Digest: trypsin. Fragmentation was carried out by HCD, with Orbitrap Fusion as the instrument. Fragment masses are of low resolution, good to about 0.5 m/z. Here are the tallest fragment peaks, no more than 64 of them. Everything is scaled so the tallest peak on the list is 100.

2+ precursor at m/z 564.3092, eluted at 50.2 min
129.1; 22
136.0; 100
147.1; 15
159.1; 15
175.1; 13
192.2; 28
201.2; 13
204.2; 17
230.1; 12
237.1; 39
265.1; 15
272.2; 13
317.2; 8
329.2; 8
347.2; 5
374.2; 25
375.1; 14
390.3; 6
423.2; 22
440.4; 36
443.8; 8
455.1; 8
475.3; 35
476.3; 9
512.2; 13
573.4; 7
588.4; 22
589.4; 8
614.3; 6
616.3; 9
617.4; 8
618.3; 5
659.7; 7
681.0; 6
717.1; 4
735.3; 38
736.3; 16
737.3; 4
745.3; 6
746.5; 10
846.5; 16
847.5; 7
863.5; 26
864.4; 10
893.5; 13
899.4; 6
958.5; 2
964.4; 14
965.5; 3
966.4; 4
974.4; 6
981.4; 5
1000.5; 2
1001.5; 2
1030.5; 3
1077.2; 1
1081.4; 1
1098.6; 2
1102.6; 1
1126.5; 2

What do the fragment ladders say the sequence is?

For the precursor at m/z 564.3092 in charge state 2+, the neutral mass is 1126.604 Da.

Reading from the C-terminal end, the y series starts at water plus a proton (19.018):
y1 147.1: +128.1 = K/Q
y2 204.2: +57.1 = G
y3 317.2: +113.0 = L/I
y4 374.2: +57.0 = G
y5 475.3: +101.1 = T
y6 588.4: +113.1 = L/I
y7 735.3: +146.9 = F
y8 863.5: +128.2 = K/Q
Difference between MH+ and the last y ion: 264.1 = a gap (could be T + Y, in either order)

b series, N-terminal residue first, counted from a proton (1.007):
b2 265.1: +264.1 = a gap (could be T + Y, in either order)
b? 981.4: +716.3 = an unread stretch
From the last b ion to the whole peptide (MH+ - H2O): 128.2 = K/Q

Sequence with mass gaps: <gap 264.1>(K/Q)FLTGLG(K/Q). Each L may be isoleucine.

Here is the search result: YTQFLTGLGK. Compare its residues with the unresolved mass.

YT accounts for the 264.1 gap (calc. 264.111).
Whole peptide: calculated 1126.602 Da, measured 1126.604.

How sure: very high, 99%
Assigned peaks: y1 at 147.1, y2 at 204.2, y3 at 317.2, y4 at 374.2, y5 at 475.3, y6 at 588.4, y7 at 735.3, y8 at 863.5, b2 at 265.1, b9 at 981.4, y1-H2O at 129.1, y8-NH3 at 846.5, y8-H2O++ at 423.2, a2 at 237.1, a4 at 512.2, y9 or b9-NH3 at 964.4, y5 isotope at 476.3, y6 isotope at 589.4, y8-NH3 isotope at 847.5, y8 isotope at 864.4